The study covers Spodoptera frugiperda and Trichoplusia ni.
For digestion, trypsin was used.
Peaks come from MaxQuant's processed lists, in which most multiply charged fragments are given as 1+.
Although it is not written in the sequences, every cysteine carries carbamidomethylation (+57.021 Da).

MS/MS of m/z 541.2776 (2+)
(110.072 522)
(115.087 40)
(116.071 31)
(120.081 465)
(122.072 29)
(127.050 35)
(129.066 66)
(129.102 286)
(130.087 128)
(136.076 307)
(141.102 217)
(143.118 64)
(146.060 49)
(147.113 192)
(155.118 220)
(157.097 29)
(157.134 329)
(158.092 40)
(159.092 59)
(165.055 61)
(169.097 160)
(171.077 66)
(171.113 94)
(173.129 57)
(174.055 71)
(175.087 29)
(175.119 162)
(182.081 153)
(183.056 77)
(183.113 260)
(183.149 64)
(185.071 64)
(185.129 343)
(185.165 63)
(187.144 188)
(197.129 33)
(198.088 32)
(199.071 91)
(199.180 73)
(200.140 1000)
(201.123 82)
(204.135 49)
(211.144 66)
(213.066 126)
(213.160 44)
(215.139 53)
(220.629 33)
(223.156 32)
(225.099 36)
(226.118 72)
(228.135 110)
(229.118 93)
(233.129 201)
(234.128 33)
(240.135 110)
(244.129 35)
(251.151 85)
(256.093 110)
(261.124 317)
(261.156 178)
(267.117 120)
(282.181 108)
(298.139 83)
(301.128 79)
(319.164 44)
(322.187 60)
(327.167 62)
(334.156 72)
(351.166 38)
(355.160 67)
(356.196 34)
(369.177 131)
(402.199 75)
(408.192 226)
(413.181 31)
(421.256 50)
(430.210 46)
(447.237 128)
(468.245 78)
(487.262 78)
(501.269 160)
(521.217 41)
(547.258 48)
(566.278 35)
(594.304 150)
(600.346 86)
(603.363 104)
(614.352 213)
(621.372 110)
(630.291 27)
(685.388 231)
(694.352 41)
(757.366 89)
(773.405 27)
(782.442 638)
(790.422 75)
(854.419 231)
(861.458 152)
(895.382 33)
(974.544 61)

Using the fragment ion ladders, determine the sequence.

Precursor (2+) at m/z 541.2776: neutral mass 1080.541 Da.

Stepping through the y ions from the C-terminus, beginning from water plus a proton (19.018):
y1 147.113: +128.095 = K
y2 261.156: +114.043 = N
y3 447.237: +186.081 = W
y4 594.304: +147.067 = F
y5 757.366: +163.062 = Y
y6 854.419: +97.053 = P
From the last y ion to the whole peptide (MH+): 227.13 = a gap, perhaps A + R, or L/I + N, or Q + V

Reading, N- to C-terminus: <gap 227.13>PYFWNK (unresolved stretches are given as masses).

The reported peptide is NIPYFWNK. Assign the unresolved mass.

227.13 Da is NI, whose residues add up to 227.127.
Total: 1080.539 Da calculated, 1080.541 Da from the precursor.

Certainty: 0.99
Identified fragments: [(120.081, "immonium F"), (129.102, "y1-H2O"), (130.087, "y1-NH3"), (136.076, "immonium Y"), (147.113, "y1"), (159.092, "immonium W"), (200.140, "a2"), (228.135, "b2"), (244.129, "y2-NH3"), (261.156, "y2"), (408.192, "internal PYF"), (430.210, "y3-NH3"), (447.237, "y3"), (594.304, "y4"), (757.366, "y5"), (854.419, "y6")]